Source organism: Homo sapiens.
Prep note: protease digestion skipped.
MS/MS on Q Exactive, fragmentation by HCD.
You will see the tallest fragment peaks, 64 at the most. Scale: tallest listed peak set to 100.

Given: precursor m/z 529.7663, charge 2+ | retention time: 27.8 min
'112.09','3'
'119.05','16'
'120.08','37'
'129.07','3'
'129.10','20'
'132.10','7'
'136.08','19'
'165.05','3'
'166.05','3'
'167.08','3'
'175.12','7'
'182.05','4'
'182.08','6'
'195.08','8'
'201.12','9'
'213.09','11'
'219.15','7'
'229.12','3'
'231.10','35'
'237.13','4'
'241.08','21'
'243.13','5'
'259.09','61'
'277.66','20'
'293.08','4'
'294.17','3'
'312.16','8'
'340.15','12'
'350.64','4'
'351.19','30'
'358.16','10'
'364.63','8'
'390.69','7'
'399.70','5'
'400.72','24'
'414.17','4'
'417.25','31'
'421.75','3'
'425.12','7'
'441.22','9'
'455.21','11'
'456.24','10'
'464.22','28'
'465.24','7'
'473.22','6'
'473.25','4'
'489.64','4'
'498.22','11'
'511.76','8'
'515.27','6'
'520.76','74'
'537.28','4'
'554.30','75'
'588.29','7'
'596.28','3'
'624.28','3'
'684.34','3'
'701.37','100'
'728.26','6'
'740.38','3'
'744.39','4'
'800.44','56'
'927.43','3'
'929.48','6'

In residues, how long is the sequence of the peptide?
Residues: 8.

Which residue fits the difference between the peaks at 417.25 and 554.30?
Gap of 137.05 observed, consistent with residue mass 137.06 for histidine (H).

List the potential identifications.
1. EEVFHREL [0.99]

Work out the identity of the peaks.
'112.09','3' immonium R-NH3
'119.05','16' ?
'120.08','37' immonium F
'129.07','3' ?
'129.10','20' ?
'132.10','7' y1+
'136.08','19' ?
'165.05','3' ?
'166.05','3' ?
'167.08','3' ?
'175.12','7' ?
'182.05','4' ?
'182.08','6' ?
'195.08','8' ?
'201.12','9' EV-CO internal
'213.09','11' ?
'219.15','7' ?
'229.12','3' EV internal
'231.10','35' a2+
'237.13','4' ?
'241.08','21' b2-H2O+
'243.13','5' y2-H2O+
'259.09','61' b2+
'277.66','20' y4++
'293.08','4' ?
'294.17','3' HR internal
'312.16','8' ?
'340.15','12' b3-H2O+
'350.64','4' ?
'351.19','30' y5++
'358.16','10' b3+
'364.63','8' ?
'390.69','7' b6-H2O++
'399.70','5' b6++
'400.72','24' y6++
'414.17','4' ?
'417.25','31' y3+
'421.75','3' ?
'425.12','7' ?
'441.22','9' ?
'455.21','11' b7-H2O++
'456.24','10' y7-H2O++
'464.22','28' b7++
'465.24','7' y7++
'473.22','6' ?
'473.25','4' ?
'489.64','4' ?
'498.22','11' ?
'511.76','8' ?
'515.27','6' ?
'520.76','74' precursor-H2O++
'537.28','4' y4-NH3+
'554.30','75' y4+
'588.29','7' ?
'596.28','3' ?
'624.28','3' b5-H2O+
'684.34','3' y5-NH3+
'701.37','100' y5+
'728.26','6' ?
'740.38','3' ?
'744.39','4' ?
'800.44','56' y6+
'927.43','3' b7+
'929.48','6' y7+

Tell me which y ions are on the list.
y1, y3, y4, y5, y6 and y7.

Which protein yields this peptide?
Transmembrane protein 43 (TMEM43, Q9BTV4), residues 294 to 301.